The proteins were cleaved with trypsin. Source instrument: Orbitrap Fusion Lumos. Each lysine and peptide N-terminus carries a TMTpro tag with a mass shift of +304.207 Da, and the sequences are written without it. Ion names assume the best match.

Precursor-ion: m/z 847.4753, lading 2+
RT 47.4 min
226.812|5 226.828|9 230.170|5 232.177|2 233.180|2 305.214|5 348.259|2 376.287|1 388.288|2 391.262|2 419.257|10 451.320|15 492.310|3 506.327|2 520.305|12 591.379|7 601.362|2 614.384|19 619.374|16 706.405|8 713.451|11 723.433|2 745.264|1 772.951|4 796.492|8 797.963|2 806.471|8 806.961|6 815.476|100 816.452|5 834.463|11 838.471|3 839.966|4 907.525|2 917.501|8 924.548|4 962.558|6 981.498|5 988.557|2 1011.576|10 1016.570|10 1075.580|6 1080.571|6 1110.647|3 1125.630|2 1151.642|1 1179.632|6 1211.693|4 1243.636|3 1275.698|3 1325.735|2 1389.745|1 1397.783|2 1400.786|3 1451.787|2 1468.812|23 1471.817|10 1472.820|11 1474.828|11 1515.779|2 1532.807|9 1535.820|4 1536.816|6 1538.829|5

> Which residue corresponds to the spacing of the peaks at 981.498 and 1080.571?
The gap comes to 99.073. The residue that fits is valine (V), residue mass 99.068.

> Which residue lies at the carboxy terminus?
Lysine, symbol K.

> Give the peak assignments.
451.320 (y(1) +K); 614.384 (y(2) +Y); 713.451 (y(3) +V); 988.557 (y(5) +QM[Oxidation]); 1075.580 (y(6) +S); 1275.698 (y(8) +TV); 419.257 (b(1) +N); 520.305 (b(2) +T); 619.374 (b(3) +V); 706.405 (b(4) +S); 834.463 (b(5) +Q); 981.498 (b(6) +M[Oxidation]); 1080.571 (b(7) +V); 1243.636 (b(8) +Y); 796.492 (y(4)-CH4SO); 924.548 (y(5)-CH4SO); 1011.576 (y(6)-CH4SO); 1110.647 (y(7)-CH4SO); 1211.693 (y(8)-CH4SO); 601.362 (b(3)-H2O); 816.452 (b(5)-H2O); 917.501 (b(6)-CH4SO); 1016.570 (b(7)-CH4SO); 1179.632 (b(8)-CH4SO); 391.262 (a(1)); 492.310 (a(2)); 591.379 (a(3)); 806.471 (a(5)); 815.476 (p-CH4SO²⁺); 838.471 (p-H2O²⁺); 305.214 (cleaved tag)

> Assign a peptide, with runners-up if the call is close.
NTVSQM[Oxidation]VYK
Estimated probability: 99%
Close rivals: none

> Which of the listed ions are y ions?
y1, y2, y3, y5, y6 and y8.

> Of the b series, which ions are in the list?
b1, b2, b3, b4, b5, b6, b7 and b8.

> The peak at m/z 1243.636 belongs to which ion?
That's b(8) at m/z 1243.636, in other words the first 8 residues (NTVSQMVY), charge 1+.

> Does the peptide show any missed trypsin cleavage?
None present.